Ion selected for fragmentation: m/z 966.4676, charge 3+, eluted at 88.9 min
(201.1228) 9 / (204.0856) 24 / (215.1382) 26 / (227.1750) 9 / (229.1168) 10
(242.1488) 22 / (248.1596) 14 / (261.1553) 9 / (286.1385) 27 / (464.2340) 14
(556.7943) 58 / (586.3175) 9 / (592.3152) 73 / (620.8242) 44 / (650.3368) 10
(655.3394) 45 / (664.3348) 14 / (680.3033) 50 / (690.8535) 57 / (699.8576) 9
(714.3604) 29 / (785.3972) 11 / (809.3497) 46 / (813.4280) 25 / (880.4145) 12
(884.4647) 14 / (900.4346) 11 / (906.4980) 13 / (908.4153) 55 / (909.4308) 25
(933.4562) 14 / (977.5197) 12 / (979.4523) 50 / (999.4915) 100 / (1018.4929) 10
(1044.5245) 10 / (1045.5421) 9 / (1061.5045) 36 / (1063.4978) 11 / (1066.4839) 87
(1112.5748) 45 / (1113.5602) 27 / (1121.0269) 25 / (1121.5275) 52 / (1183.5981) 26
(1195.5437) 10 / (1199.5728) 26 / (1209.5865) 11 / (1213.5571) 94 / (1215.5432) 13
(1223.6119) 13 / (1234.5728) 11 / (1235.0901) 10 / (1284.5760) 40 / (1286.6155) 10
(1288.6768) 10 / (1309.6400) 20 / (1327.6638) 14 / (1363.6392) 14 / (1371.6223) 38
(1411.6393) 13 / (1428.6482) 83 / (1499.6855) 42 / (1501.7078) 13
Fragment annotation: 201.12 is internal LS; 215.14 is internal TL; 229.12 is internal EV; 242.15 is internal LAG; 248.16 is y2; 286.14 is internal PST; 464.23 is y4; 680.30 is y6; 714.36 is b7; 809.35 is y7; 813.43 is b8; 884.46 is b9; 908.42 is y8; 979.45 is y9; 999.49 is b10; 1066.48 is y10; 1112.57 is b11; 1183.60 is b12; 1195.54 is y11-H2O; 1213.56 is y11; 1284.58 is y12; 1309.64 is b14-H2O; 1327.66 is b14; 1371.62 is y13; 1428.65 is y14; 1499.69 is y15
Match: VPSTLSEVADLAGSAAGSAFSAVESETDTK
ID confidence: 95%
PTMs: none; Bond coverage: 19 of 29; Observed mass: 2896.381 Da; Residues the ladder does not order: V1-E7, G13-S14, S25-E26, T27-D28, T29-K30

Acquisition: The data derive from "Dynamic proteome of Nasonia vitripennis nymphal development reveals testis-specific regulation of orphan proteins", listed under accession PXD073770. Organism(s): Nasonia vitripennis. Protease used: trypsin. The experiment used Q Exactive HF as its mass spectrometer.